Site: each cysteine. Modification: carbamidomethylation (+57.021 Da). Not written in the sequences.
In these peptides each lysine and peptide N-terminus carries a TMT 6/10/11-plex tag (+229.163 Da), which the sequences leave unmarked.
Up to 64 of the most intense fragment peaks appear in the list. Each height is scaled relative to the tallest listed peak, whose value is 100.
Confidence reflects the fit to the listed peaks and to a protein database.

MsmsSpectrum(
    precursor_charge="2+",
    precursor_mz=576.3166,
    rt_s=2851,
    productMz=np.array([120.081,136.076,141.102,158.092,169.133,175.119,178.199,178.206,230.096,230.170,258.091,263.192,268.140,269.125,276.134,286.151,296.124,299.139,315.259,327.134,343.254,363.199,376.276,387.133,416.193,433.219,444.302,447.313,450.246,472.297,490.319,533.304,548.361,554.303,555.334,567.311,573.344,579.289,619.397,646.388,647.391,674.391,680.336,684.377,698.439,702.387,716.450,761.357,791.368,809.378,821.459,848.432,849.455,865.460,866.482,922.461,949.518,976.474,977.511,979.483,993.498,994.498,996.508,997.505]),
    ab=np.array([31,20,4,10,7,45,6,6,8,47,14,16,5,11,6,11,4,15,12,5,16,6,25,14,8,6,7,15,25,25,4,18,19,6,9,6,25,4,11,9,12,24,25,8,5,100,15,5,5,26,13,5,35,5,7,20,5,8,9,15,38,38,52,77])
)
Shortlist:
  LETEFQR (confidence 99%)
Chemical formula: C48[13C]4H83N12[15N]O16
Neutral mass: 1150.619 Da
Annotated peaks:
* 702.39 = b4
* 230.17 = whole tag
* 175.12 = y1
* 849.46 = b5
* 120.08 = F immonium
* 809.38 = y6
* 573.34 = b3
* 450.25 = y3
* 680.34 = y5
* 472.30 = b2
* 674.39 = a4
* 343.25 = b1
* 821.46 = a5
* 315.26 = a1
* 286.15 = y2-NH3
* 158.09 = y1-NH3
* 977.51 = b6
* 555.33 = b3-H2O
* 684.38 = b4-H2O
* 444.30 = a2
* 567.31 = precursor-H2O++
* 276.13 = internal-FQ
* 433.22 = y3-NH3
* 949.52 = a6
* 791.37 = y6-H2O
* 579.29 = y4

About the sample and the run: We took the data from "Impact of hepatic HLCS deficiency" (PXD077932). The analysed material came from Mus musculus. Recorded for this sample: run type: fraction series; material: liver; genotype: Hlcs floxed; time: 24 h fasted; tmt mix: eGFP-injected control and iCre-injected Hlcs liver knockout; fraction: 20. Proteins were proteolysed with trypsin. The peptide ions were fragmented by HCD; the mass spectrometer was Orbitrap Fusion Lumos.